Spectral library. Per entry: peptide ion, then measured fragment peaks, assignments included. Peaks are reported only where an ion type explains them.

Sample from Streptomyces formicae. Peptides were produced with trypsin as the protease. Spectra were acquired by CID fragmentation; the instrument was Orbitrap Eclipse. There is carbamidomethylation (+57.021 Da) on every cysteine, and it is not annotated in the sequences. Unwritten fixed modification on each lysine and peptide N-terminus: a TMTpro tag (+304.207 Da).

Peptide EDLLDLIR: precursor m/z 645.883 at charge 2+
401.298	65	y3
549.285	46	b2
890.486	100	b5
1003.571	21	b6
1116.628	24	b7
How sure: 99%

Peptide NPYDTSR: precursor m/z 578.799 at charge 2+
363.196	80	y3
419.245	26	b1
570.272	26	prec-NH3^2
738.344	21	y6
794.386	100	b4
895.445	5	b5
982.456	11	b6
How sure: 99%